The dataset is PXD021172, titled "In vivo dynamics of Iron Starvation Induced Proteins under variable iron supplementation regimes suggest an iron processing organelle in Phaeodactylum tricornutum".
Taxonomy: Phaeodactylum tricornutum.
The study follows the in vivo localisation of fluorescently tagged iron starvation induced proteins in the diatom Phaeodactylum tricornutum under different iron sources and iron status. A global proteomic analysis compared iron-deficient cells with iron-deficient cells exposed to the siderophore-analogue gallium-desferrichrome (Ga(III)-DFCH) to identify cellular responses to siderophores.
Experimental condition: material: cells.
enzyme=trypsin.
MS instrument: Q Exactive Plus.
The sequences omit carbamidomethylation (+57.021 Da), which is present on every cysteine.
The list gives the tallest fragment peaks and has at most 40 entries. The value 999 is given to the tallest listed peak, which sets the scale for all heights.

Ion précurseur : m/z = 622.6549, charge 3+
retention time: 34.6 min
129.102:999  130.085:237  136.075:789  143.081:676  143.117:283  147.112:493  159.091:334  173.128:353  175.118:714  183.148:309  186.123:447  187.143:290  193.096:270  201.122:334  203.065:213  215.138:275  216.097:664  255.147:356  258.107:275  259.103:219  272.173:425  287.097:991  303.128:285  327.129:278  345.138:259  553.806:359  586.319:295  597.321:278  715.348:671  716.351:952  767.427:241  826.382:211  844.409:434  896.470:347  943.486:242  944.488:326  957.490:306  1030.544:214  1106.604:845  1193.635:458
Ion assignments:
147.112: y(1) +K
767.427: y(6)
896.470: y(7) +E
1106.604: y(9) +PI
553.806: y(9)^2
1193.635: y(10) +S
597.321: y(10)^2
143.081: b(2) +AA
258.107: b(3) +D
345.138: b(4) +S
129.102: y(1)-H2O
130.085: y(1)-NH3
327.129: b(4)-H2O
303.128: internal-SQS
136.075: Y immonium
Candidate sequences:
  AADSISQSPIESEKLYK (confidence 99%)
Elemental formula: C81H132N20O30
Share of listed intensity explained: 40%
Backbone bonds with an ion: 8 of 16
Measured neutral mass: 1864.943 Da
Residues whose order the peaks leave open: I5-Q7, P9-I10, S12-Y16